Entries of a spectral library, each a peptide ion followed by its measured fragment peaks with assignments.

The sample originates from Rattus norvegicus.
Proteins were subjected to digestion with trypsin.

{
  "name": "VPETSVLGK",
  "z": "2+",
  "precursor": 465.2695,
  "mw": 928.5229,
  "peakList": [[158.964, 1000], [428.853, 803], [446.865, 367], [204.135, 356, "y2"], [199.108, 331], [129.102, 314, "y1-H2O"], [795.384, 290], [415.735, 279, "y8++"], [227.103, 275], [147.113, 237, "y1"], [317.218, 231, "y3"], [604.366, 203, "y6"], [733.411, 199, "y7"], [130.086, 186, "y1-NH3"], [110.072, 171], [334.911, 166], [120.081, 162], [156.077, 156], [368.887, 137], [169.134, 125, "a2"], [328.151, 122, "int. PET"], [186.124, 116, "y2-H2O"], [107.967, 114], [361.025, 110], [830.461, 110, "y8"], [279.135, 97], [496.241, 96, "b5-H2O"], [409.180, 94], [115.037, 92], [143.118, 91], [136.076, 90], [399.187, 79], [197.129, 78, "b2"], [201.124, 75], [300.119, 75], [288.155, 75, "int. TSV"], [415.183, 70, "int. PETS"], [175.119, 68], [406.729, 68, "y8-H2O++"], [173.128, 67], [350.875, 67], [430.894, 63], [441.973, 63], [141.102, 62], [102.055, 60, "immonium E"], [318.896, 59], [316.901, 59], [159.113, 56], [410.842, 55], [187.108, 53, "y2-NH3"], [417.198, 50, "int. ETSV"], [255.145, 34], [219.149, 33]]
}
How sure: very strong, 99%

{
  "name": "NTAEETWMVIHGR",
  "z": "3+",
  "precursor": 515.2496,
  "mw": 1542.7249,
  "peakList": [[107.967, 1000], [159.092, 586, "immonium W"], [158.964, 566], [482.284, 513, "y4"], [120.081, 497], [400.881, 485], [110.072, 482, "immonium H"], [581.351, 480, "y5"], [369.199, 457, "y3"], [712.393, 405, "y6"], [306.894, 395], [102.055, 320, "immonium E"], [175.119, 291, "y1"], [288.883, 262], [232.140, 252, "y2"], [216.098, 245, "b2"], [143.082, 240], [171.076, 223], [831.320, 222], [188.103, 214, "a2"], [173.092, 205], [395.203, 194], [129.066, 193], [761.429, 190], [136.076, 190], [382.869, 178], [129.102, 174], [173.055, 172], [221.128, 171], [898.471, 170, "y7"], [434.856, 165], [496.162, 152], [201.087, 142], [155.081, 138], [145.061, 138], [173.128, 137], [378.925, 135], [352.173, 129, "y3-NH3"], [126.055, 124], [276.134, 84], [187.087, 82], [104.053, 80, "immonium M"]]
}
How sure: very strong, 99%

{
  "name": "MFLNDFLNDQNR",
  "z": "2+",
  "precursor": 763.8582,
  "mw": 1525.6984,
  "peakList": [[251.122, 1000, "a2"], [120.081, 914, "immonium F"], [279.116, 398, "b2"], [417.221, 364, "y3"], [906.443, 340, "y7"], [206.100, 311], [104.053, 296, "immonium M"], [175.119, 278, "y1"], [1135.515, 270, "y9"], [646.291, 267, "y5"], [759.375, 254, "y6"], [1021.472, 174, "y8"], [308.172, 145], [129.102, 127], [136.076, 121], [280.177, 120], [233.165, 119], [1248.597, 117, "y10"], [167.093, 116], [768.374, 115], [158.092, 109, "y1-NH3"], [132.081, 101], [130.065, 99], [230.077, 95, "int. ND"], [343.161, 94, "int. LND"], [112.087, 93, "immonium R-NH3"], [228.135, 92, "int. LN"], [232.141, 90], [110.072, 87], [377.145, 84, "int. NDF"], [221.128, 79], [620.352, 77], [395.204, 75], [289.162, 73, "y2"], [159.092, 72], [130.086, 71], [881.452, 71], [445.208, 71, "y7-NH3++"], [508.288, 71], [101.072, 69, "immonium Q"], [102.055, 67], [521.284, 67], [532.248, 67, "y4"], [272.136, 64, "y2-NH3"], [407.240, 63], [252.169, 60], [490.231, 59, "int. FLND"], [473.202, 58], [637.334, 51], [276.134, 38], [172.072, 37], [400.193, 37, "y3-NH3"], [392.200, 37, "b3"], [303.214, 36], [301.114, 36]]
}
How sure: very strong, 99%